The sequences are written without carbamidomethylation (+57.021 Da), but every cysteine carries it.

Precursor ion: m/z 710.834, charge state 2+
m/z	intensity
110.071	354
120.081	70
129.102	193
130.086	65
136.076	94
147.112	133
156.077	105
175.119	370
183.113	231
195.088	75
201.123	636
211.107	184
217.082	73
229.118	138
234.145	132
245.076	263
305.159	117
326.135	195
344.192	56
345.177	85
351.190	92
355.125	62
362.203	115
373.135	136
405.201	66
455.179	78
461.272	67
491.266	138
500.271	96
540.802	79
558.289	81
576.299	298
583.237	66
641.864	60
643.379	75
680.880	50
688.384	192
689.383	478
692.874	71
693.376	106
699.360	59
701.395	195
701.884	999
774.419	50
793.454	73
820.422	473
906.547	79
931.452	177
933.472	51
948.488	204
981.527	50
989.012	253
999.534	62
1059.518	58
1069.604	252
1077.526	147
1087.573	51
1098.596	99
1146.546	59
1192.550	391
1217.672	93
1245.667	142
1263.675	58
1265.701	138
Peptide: EVDEQMLS[Formyl]VQSK (strong)
Elemental formula: C58H97N15O24S
Theoretical neutral mass: 1419.6552 Da
Share of listed intensity explained: 49%
Protein: Tubulin beta-4A chain (TUBB4A, P04350)
Organism: Homo sapiens
Residues the ladder does not order: E1-V2
Ions assigned:
129.10 y1-H2O+
130.09 y1-NH3+
147.11 y1+
201.12 a2+
211.11 b2-H2O+
217.08 int DE-CO
229.12 b2+
234.15 y2+
245.08 int DE
326.14 b3-H2O+
344.19 y3-H2O+
345.18 y3-NH3+
355.13 int DEQ-H2O
362.20 y3+
373.14 int DEQ
455.18 b4-H2O+
461.27 y4+
558.29 y5-H2O+
576.30 y5+
583.24 b5-H2O+
689.38 y6+
820.42 y7+
931.45 y8-NH3+
948.49 y8+
1059.52 y9-H2O+
1077.53 y9+
1192.55 y10+

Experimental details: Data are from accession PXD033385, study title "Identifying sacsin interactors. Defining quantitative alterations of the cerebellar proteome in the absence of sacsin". Organisms in this study: Homo sapiens and Mus musculus. Sample conditions: strain: C57BL/6; material: cerebellum; genotype: wild type; extract: whole tissue lysate (8 M urea); method: Orbitrap Exploris 480. Cleavage enzyme: trypsin. For these spectra the fragmentation method was HCD.